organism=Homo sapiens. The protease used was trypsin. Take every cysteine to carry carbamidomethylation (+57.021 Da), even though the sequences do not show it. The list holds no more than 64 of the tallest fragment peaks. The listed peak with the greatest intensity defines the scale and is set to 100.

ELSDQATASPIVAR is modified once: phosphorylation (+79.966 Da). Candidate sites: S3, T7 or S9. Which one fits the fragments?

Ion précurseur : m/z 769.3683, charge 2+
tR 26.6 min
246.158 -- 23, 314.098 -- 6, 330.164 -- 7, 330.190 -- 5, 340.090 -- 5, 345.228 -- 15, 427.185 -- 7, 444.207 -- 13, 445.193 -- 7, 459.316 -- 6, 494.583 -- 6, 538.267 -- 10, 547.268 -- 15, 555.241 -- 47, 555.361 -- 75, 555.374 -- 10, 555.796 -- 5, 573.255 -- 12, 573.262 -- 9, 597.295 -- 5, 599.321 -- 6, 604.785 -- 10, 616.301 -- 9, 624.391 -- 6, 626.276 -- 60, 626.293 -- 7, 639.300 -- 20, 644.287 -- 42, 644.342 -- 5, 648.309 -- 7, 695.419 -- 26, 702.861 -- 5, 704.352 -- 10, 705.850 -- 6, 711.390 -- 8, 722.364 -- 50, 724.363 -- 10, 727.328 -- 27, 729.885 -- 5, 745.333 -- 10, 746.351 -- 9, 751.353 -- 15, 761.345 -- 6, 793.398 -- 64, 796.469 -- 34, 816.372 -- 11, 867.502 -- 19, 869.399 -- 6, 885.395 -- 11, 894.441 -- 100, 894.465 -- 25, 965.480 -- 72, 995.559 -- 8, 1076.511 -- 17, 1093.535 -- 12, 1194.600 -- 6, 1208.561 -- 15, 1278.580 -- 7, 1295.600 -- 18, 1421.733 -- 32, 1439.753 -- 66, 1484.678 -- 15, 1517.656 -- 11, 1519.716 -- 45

The site that agrees with y6 at 722.364, y7 at 793.398 and b8 at 816.372 is S9 and not T7. Ion(s) y7 at 793.398, y8 at 894.441 and y9 at 965.480: match for S9, no match for S3. Answer: S9 (ELSDQATAS(ph)PIVAR).

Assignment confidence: 0.99
Peak annotations: y2 = 246.158, b3 = 330.164, internal-TAS(ph) = 340.090, y3 = 345.228, b4-H2O = 427.185, internal-LSDQ = 444.207, b4 = 445.193, y10-H2O^2+ = 538.267, y10^2+ = 547.268, b5-H2O = 555.241, y5 = 555.361, y11-H3PO4^2+ = 555.796, b5 = 573.255, y12-H3PO4^2+ = 599.321, y11^2+ = 604.785, y6-H3PO4 = 624.391, b6-H2O = 626.276, y12-H2O^2+ = 639.300, b6 = 644.287, y12^2+ = 648.309, y7-H3PO4 = 695.419, y6-H2O = 704.352, y6 = 722.364, b7-H2O = 727.328, b7 = 745.333, y7 = 793.398, y8-H3PO4 = 796.469, b8 = 816.372, y9-H3PO4 = 867.502, b9-H3PO4 = 885.395, y8 = 894.441, y9 = 965.480, y10-H3PO4 = 995.559, y10-NH3 = 1076.511, y10 = 1093.535, b12-H3PO4 = 1194.600, y11 = 1208.561, y12-NH3 = 1278.580, y12 = 1295.600